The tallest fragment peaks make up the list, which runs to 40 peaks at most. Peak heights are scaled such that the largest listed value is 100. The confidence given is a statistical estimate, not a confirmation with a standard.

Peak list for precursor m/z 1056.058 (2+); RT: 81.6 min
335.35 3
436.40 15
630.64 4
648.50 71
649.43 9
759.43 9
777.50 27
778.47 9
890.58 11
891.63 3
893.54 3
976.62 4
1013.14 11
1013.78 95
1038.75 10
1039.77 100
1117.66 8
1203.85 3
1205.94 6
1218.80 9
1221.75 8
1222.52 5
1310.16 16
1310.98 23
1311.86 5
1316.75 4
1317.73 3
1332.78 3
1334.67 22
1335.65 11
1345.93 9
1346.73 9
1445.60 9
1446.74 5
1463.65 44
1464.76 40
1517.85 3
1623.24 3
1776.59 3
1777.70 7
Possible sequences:
#1 FLEVQYLTGGLIEPDTPGR[Label:13C(6)]: highly likely
PTMs: a heavy SILAC label on R19; Molecular formula: C90[13C]6H149N23O30; Matched intensity: 36%; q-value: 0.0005; From protein: Plectin (Plec, Q9QXS1); Organism: Mus musculus
Labelled peaks: 648.50 y6; 777.50 y7; 1334.67 b12; 436.40 y4; 1335.65 b12 isotope; 890.58 y8; 1218.80 y12; 649.43 y6 isotope; 778.47 y7 isotope; 759.43 y7-H2O; 1117.66 y11; 1221.75 b11; 976.62 b8-H2O; 1316.75 b12-H2O; 893.54 b7; 1203.85 b11-H2O; 891.63 y8 isotope; 335.35 y3

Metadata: Source organism: Mus musculus. Experimental condition: strain: TtT/GF; material: cultured cells; silac mix: vehicle (light) and TGFβ (heavy); fraction: fraction 2. Enzymatic digestion was performed using trypsin. The mass spectrometer used for acquisition was LTQ Orbitrap. Expect fragment mass errors of up to 0.5 m/z.